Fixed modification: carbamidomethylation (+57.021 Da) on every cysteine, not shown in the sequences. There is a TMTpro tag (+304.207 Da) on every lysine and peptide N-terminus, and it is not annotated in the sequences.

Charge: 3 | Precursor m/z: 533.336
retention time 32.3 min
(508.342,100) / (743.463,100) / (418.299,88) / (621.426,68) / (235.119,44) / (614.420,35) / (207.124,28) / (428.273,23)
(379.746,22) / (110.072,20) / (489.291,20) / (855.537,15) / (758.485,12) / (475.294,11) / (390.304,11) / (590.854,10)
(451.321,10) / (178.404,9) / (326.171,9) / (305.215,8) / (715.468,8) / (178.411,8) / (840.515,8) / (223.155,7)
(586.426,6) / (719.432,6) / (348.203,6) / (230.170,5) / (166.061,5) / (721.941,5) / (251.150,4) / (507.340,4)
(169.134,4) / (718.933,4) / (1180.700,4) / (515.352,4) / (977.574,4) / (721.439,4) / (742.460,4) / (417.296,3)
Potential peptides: {"LPVEPHLGK": "60%", "LPVEPHIGK": "40%"}
I/L variants: identical fragment masses.
Neutral mass: 1596.986 Da
Matched peaks (first sequence): 110.072 [imm. H]; 207.124 [int. PH-CO]; 223.155 [int. HL-CO]; 235.119 [int. PH]; 251.150 [int. HL]; 305.215 [tag ion]; 326.171 [int. PVE]; 348.203 [int. PHL]; 379.746 [y4++]; 390.304 [a1]; 418.299 [b1]; 428.273 [y5++]; 451.321 [y1]; 489.291 [b6++]; 508.342 [y2]; 515.352 [b2]; 586.426 [a3]; 590.854 [y8++]; 614.420 [b3]; 621.426 [y3]; 715.468 [a4]; 743.463 [b4]; 758.485 [y4]; 840.515 [b5]; 855.537 [y5]; 977.574 [b6]; 1180.700 [y8]

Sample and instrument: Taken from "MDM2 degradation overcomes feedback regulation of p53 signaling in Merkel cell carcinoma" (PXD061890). Species: Homo sapiens. The proteins underwent trypsin digestion. Peptides were fragmented with HCD and the spectra were recorded on Orbitrap Fusion Lumos.